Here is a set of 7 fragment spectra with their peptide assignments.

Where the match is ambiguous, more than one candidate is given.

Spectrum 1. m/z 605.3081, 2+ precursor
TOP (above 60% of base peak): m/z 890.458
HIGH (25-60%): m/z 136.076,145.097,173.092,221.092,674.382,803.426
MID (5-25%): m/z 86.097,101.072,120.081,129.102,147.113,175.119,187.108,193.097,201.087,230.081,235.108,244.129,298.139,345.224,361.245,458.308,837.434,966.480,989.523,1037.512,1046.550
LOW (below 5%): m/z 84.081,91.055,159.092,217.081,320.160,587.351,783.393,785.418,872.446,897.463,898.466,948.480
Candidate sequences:
* YGVSESEIGLR (prob. 0.99)
Error: -1.7 ppm | Explained intensity: 67% | Stretches of unproven order: G9-L10
What each peak is: imm. L/I (86.097), imm. Y (136.076), y_1 (175.119), internal VS (187.108), a_2 (193.097), internal SE (217.081), b_2 (221.092), internal GVS (244.129), b_3 (320.160), y_3 (345.224), y_4 (458.308), y_5 (587.351), y_6 (674.382), y_7-H2O (785.418), y_7 (803.426), y_8-H2O (872.446), y_8 (890.458), y_9 (989.523), y_10 (1046.550)

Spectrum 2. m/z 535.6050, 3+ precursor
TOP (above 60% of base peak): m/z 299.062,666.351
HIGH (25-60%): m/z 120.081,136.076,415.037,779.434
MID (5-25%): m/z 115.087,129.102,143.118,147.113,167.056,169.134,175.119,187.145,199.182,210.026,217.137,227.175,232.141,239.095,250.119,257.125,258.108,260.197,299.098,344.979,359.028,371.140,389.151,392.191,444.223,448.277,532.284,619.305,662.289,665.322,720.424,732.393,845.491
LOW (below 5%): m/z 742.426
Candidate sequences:
* AANYYGSVIMSSTIK (prob. 0.90)
Error: +1.0 ppm | Explained intensity: 38% | Stretches of unproven order: A1-N3, Y4-V8, M10-S11, S12-T13
What each peak is: a_2 (115.087), y_1-H2O (129.102), imm. Y (136.076), y_1 (147.113), b_3 (257.125), y_2 (260.197), y_4 (448.277), y_6 (666.351), y_7 (779.434)

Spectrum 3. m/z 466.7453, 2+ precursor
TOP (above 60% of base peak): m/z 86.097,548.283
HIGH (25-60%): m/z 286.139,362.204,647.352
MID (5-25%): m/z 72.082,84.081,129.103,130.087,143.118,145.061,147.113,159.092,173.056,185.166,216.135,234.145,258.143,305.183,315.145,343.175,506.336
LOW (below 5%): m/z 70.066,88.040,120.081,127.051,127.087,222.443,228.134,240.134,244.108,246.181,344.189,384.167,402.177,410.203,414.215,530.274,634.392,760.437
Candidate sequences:
* DGLVWGASK (prob. 0.99)
Error: -0.3 ppm | Explained intensity: 90% | Stretches of unproven order: D1-G2
What each peak is: imm. V (72.082), imm. K-NH3 (84.081), imm. L/I (86.097), a_1 (88.040), y_1-H2O (129.103), y_1-NH3 (130.087), a_2 (145.061), y_1 (147.113), imm. W (159.092), b_2 (173.056), y_2-H2O (216.135), y_2 (234.145), internal WG (244.108), a_3 (258.143), b_3 (286.139), y_3 (305.183), internal WGA (315.145), internal VWG (343.175), y_4-H2O (344.189), y_4 (362.204), internal WGAS (402.177), internal VWGA (414.215), y_5-H2O (530.274), y_5 (548.283), y_6 (647.352), y_7 (760.437)

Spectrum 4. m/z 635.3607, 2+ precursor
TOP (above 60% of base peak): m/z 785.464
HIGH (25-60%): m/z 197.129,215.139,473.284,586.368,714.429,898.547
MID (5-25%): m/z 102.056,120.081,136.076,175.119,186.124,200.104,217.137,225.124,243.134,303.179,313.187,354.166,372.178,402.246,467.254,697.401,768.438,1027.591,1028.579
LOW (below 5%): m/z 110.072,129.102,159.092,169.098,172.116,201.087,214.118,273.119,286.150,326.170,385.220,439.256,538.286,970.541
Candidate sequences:
* ELEIAQLAVQR (prob. 0.99)
Error: -1.6 ppm | Explained intensity: 83% | Stretches of unproven order: E1-L2
What each peak is: a_1 (102.056), y_1 (175.119), internal AQ (200.104), a_2 (215.139), b_2-H2O (225.124), b_2 (243.134), y_2-NH3 (286.150), y_2 (303.179), internal IAQ (313.187), b_3-H2O (354.166), b_3 (372.178), y_3-NH3 (385.220), y_3 (402.246), b_4-H2O (467.254), y_4 (473.284), b_5-H2O (538.286), y_5 (586.368), y_6-NH3 (697.401), y_6 (714.429), y_7-NH3 (768.438), y_7 (785.464), y_8 (898.547), y_9 (1027.591)

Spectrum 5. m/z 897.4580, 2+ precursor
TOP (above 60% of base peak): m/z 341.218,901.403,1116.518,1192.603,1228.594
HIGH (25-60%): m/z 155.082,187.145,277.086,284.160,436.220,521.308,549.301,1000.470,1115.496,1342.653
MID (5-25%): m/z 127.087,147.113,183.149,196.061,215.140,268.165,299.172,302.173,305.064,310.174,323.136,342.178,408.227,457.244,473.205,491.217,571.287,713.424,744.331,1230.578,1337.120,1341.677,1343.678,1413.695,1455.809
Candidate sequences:
* GPLNALIDVGTGDNFYK (prob. 0.99)
Error: +1.0 ppm | Explained intensity: 43% | Stretches of unproven order: G1-P2, N4-A5, G10-D13
What each peak is: a_2 (127.087), y_1 (147.113), b_2 (155.082), b_3 (268.165), internal LNA (299.172), y_2 (310.174), b_5-NH3 (436.220), y_3 (457.244), b_6-NH3 (549.301), y_4 (571.287), y_8 (901.403), y_9 (1000.470), y_10 (1115.496), y_11 (1228.594), y_12 (1341.677)

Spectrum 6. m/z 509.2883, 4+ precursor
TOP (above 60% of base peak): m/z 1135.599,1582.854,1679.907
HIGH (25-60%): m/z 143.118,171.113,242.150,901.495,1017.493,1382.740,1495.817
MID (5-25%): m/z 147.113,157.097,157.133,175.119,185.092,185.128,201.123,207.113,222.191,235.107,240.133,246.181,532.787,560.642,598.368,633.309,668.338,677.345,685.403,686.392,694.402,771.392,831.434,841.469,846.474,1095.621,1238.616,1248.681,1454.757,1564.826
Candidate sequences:
* AVAIPSISAEPERRPDVVK (prob. 0.99)
Error: -1.4 ppm | Explained intensity: 57% | Stretches of unproven order: A1-V2, S8-E10, P11-V17
What each peak is: a_2 (143.118), y_1 (147.113), internal PS-CO (157.097), internal AI-CO (157.133), b_2 (171.113), internal PS (185.092), internal AI (185.128), internal SI (201.123), b_3 (242.150), y_2 (246.181), y_15(3+) (560.642), y_9 (1095.621), y_12 (1382.740), y_13 (1495.817), y_14 (1582.854), y_15 (1679.907)

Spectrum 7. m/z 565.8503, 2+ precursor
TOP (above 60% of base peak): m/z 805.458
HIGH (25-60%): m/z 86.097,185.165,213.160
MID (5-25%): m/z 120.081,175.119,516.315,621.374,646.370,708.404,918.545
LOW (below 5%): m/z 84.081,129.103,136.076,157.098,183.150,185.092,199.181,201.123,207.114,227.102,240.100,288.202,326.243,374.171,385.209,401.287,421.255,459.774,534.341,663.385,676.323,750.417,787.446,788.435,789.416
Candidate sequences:
* VILPSSLVFR (prob. 0.99)
Error: +0.1 ppm | Explained intensity: 89% | Stretches of unproven order: V8-F9
What each peak is: imm. L/I (86.097), imm. F (120.081), internal PS-CO (157.098), y_1 (175.119), internal PS (185.092), a_2 (185.165), internal SL (201.123), b_2 (213.160), b_3 (326.243), internal LPSS (385.209), y_3 (421.255), y_8(2+) (459.774), y_9(2+) (516.315), y_4 (534.341), y_5 (621.374), y_6 (708.404), y_7-H2O (787.446), y_7-NH3 (788.435), y_7 (805.458), y_8 (918.545)

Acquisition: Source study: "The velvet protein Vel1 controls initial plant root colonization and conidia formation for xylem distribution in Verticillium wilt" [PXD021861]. Sample source (organism): Verticillium dahliae JR2. Peptides were produced with trypsin as the protease. The mass spectrometer was Q Exactive HF. Fragment peaks have been charge-reduced to 1+ wherever their charge could be determined.